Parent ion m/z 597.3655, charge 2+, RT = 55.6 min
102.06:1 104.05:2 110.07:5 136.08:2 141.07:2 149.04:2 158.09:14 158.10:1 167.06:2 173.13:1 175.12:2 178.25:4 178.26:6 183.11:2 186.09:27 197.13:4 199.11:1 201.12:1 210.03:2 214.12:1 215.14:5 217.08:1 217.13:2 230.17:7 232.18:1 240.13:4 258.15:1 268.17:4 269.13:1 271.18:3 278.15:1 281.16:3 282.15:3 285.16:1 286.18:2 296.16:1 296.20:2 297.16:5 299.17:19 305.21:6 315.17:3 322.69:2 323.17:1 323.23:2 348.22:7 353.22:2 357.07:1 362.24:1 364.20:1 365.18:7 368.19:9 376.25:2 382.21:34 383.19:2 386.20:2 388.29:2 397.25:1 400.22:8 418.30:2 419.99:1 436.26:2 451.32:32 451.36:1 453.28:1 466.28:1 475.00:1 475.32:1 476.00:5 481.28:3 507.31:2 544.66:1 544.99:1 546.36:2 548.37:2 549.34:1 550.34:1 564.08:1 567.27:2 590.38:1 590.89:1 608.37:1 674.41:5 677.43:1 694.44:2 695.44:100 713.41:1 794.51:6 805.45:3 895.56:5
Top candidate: NAITVPFK[+304.2071]
Estimated confidence: very high, 98%
Also possible: none
PTMs: a TMTpro tag on K8
Mass error: +2.0 ppm
Bond coverage: 5 of 7
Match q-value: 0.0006
Protein: Transcriptional regulator protein Pur-beta (Purb, O35295)
Location: 268-275
Neutral mass: 1192.716 Da
Residues the ladder does not order: N1-A2, P6-F7
Peak labels: [(451.32, "y1 +K[+304.2071]"), (695.44, "y3 +PF"), (794.51, "y4 +V"), (895.56, "y5 +T"), (186.09, "b2 +NA"), (299.17, "b3 +I"), (400.22, "b4 +T"), (677.43, "y3-H2O"), (281.16, "b3-H2O"), (282.15, "b3-NH3"), (382.21, "b4-H2O"), (383.19, "b4-NH3"), (481.28, "b5-H2O"), (158.09, "a2"), (271.18, "a3"), (173.13, "int TV-CO"), (183.11, "int TV-H2O"), (197.13, "int VP"), (201.12, "int TV"), (215.14, "int IT"), (268.17, "int AIT-H2O"), (286.18, "int AIT"), (305.21, "cleaved tag")]

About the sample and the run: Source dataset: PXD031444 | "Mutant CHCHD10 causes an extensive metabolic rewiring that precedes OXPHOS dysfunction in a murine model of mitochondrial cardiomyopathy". In terms of species, the sample is from Mus musculus. Conditions of this sample: material: heart. Protein digestion was performed with trypsin. MS2 spectra: HCD, acquired on Orbitrap Fusion Lumos.